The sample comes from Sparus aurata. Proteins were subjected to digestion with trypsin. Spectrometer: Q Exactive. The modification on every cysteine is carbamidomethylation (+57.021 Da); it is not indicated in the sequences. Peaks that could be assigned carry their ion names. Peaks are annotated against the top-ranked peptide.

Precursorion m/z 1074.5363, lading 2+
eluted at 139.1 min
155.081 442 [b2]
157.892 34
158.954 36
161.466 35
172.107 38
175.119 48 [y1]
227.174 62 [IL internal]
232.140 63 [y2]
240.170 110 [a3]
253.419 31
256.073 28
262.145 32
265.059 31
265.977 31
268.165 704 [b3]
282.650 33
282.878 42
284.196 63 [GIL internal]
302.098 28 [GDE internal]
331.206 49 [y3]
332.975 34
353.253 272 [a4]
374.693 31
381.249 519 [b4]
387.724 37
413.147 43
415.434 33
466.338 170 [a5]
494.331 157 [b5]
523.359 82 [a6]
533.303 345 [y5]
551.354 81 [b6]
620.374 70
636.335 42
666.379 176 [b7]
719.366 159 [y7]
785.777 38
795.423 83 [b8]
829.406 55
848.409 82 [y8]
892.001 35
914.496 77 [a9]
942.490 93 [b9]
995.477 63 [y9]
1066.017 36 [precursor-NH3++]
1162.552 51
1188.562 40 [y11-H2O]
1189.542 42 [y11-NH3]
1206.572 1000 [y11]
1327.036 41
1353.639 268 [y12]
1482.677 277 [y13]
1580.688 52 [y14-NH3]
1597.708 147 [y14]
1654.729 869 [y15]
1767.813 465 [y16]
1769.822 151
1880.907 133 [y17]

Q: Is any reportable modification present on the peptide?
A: Modifications to report: none.

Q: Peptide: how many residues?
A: Residues: 20.

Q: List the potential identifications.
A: PGILLGDEFPNFEADTTVGR (confidence 99%)

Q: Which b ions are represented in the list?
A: b2, b3, b4, b5, b6, b7, b8 and b9.